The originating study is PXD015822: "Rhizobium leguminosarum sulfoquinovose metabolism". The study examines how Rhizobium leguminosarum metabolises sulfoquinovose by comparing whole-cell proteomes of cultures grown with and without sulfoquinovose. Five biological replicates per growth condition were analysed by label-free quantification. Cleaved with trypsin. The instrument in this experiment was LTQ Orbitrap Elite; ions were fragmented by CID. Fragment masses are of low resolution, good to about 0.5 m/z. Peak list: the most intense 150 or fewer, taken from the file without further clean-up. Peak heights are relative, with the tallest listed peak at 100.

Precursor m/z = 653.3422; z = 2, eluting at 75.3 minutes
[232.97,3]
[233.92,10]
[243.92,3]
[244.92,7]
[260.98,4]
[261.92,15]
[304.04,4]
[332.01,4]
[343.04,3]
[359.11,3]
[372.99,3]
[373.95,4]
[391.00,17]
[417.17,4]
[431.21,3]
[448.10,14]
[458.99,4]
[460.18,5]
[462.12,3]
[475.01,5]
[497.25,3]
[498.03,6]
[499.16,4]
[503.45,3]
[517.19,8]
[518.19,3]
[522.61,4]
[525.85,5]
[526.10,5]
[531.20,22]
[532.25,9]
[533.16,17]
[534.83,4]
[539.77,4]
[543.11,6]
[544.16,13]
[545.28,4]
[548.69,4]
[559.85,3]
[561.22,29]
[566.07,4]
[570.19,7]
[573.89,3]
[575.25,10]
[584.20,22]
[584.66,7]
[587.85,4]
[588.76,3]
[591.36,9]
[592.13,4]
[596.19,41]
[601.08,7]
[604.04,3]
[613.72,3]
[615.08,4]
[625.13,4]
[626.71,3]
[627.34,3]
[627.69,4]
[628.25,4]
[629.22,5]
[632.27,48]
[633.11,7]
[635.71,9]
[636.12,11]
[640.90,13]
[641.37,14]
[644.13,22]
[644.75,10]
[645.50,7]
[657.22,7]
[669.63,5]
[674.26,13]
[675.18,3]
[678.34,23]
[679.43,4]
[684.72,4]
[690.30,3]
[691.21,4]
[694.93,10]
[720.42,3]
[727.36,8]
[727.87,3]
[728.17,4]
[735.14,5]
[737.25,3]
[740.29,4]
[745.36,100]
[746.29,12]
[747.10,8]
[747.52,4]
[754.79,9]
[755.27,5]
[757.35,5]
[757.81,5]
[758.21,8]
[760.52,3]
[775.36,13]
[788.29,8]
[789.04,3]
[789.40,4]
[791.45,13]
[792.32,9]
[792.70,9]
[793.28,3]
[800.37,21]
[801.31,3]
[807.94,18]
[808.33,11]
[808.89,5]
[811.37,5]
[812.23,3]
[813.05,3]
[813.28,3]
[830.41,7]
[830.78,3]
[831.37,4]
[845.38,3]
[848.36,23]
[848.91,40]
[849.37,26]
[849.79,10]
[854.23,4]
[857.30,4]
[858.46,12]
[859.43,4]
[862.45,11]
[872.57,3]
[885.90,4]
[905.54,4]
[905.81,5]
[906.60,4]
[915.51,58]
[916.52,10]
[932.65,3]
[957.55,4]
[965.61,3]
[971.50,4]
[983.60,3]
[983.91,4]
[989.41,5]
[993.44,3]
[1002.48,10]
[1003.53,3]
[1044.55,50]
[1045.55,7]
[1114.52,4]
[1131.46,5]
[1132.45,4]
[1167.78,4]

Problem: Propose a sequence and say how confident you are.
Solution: NFEGIITNLER
Assignment confidence: high, 99%
Runners-up: nothing close

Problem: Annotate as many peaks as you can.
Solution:
  304.04 y2
  417.17 y3
  531.20 y4
  632.27 y5
  745.36 y6
  858.46 y7
  915.51 y8
  1044.55 y9
  596.19 y10^2+
  261.92 b2
  391.00 b3
  448.10 b4
  561.22 b5
  674.26 b6
  775.36 b7
  1002.48 b9
  1131.46 b10
  727.36 y6-18
  544.16 b5-17
  657.22 b6-17
  757.35 b7-18
  1114.52 b10-17
  533.16 a5
  644.13 precursor-18^2+
  532.25 y4 isotope
  545.28 b5-17 isotope
  633.11 y5 isotope
  675.18 b6 isotope
  746.29 y6 isotope
  859.43 y7 isotope
  916.52 y8 isotope
  1003.53 b9 isotope
  1045.55 y9 isotope
  1132.45 b10 isotope

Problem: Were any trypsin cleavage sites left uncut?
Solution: None.

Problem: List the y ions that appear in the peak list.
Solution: y2, y3, y4, y5, y6, y7, y8, y9 and y10.